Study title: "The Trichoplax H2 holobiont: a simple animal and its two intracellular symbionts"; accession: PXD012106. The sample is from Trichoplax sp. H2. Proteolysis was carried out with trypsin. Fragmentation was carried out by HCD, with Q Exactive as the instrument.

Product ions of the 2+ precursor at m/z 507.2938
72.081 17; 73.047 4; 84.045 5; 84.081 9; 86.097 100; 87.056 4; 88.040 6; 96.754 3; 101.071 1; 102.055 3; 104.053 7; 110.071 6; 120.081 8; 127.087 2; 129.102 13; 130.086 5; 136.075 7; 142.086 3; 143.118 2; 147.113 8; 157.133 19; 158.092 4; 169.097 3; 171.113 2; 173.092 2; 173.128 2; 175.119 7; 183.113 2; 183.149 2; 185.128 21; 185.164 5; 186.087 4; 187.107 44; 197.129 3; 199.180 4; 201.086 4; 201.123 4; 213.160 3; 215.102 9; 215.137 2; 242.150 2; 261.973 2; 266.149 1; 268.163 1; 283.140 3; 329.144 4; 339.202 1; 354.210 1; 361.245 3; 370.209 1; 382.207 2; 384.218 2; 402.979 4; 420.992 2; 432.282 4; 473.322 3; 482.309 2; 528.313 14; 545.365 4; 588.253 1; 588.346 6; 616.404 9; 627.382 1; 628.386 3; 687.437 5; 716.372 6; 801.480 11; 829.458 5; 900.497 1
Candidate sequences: {"IALGMPANVK": "confident, 99%"}
Mods: none
Calculated monoisotopic mass: 1012.5739 Da
Explained intensity: 54%
Bond coverage: 5 of 9
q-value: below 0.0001
Source protein: SKI-interacting protein SKIP SNW domain-containing protein (TRIADDRAFT_51016, B3SAC1)
Position in protein: 408-417
Observed mass: 1012.573 Da
Annotated peaks: [(86.097, "immonium L/I"), (185.128, "b2"), (157.133, "a2"), (72.081, "immonium V"), (528.313, "y5"), (129.102, "y1-H2O"), (84.081, "immonium K-NH3"), (147.113, "y1"), (104.053, "immonium M"), (716.372, "y7"), (130.086, "y1-NH3"), (829.458, "y8"), (87.056, "immonium N"), (158.092, "internal AN-CO"), (186.087, "internal AN"), (283.140, "internal PAN"), (169.097, "internal PA"), (242.150, "internal ALG"), (382.207, "internal PANV"), (143.118, "internal LG-CO"), (171.113, "internal LG"), (900.497, "y9")]